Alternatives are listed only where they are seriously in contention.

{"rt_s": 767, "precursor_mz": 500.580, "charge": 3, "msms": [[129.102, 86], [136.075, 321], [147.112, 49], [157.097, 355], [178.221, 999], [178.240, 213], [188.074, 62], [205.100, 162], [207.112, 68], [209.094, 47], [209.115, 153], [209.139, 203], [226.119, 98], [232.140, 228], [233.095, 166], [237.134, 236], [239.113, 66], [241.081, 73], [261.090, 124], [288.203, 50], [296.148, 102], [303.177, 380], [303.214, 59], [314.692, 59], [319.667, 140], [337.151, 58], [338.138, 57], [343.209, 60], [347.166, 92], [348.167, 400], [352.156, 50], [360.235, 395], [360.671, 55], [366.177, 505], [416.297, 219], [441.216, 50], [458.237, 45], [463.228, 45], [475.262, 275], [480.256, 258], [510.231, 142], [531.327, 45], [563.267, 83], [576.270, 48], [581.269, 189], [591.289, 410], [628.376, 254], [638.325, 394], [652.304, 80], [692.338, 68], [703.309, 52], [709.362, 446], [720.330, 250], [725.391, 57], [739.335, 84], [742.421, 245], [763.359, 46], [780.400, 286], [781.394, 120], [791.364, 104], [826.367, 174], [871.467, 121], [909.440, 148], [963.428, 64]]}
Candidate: HVEPQEAAYDGRK, probability 0.99
Modifications: none | Chemical formula: C64H98N20O22 | Bonds covered: 11 of 12 | Specificity: one end was not made by the enzyme | Order not shown by the fragments: H1-V2
Peak identities: 147.112 [y1+], 303.214 [y2+], 360.235 [y3+], 475.262 [y4+], 638.325 [y5+], 319.667 [y5++], 709.362 [y6+], 780.400 [y7+], 909.440 [y8+], 237.134 [b2+], 366.177 [b3+], 463.228 [b4+], 591.289 [b5+], 296.148 [b5++], 720.330 [b6+], 360.671 [b6++], 791.364 [b7+], 129.102 [y1-H2O+], 343.209 [y3-NH3+], 458.237 [y4-NH3+], 692.338 [y6-NH3+], 348.167 [b3-H2O+], 703.309 [b6-NH3+], 352.156 [b6-NH3++], 209.139 [a2+], 226.119 [int PQ], 136.075 [Y immonium]

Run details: Sample origin: Arabidopsis thaliana. Co-immunoprecipitation of epitope-tagged ASF1 from young inflorescences; urea digestion with Lys-C and trypsin; C18 desalting; 140 min nano-LC gradient on an in-house ReproSil C18 column; Orbitrap Fusion/Lumos MS/MS. The sample: strain: Col-0; method: IP-MS, 140 min gradient, Orbitrap. Protein cleavage by trypsin. The spectra were recorded with HCD fragmentation.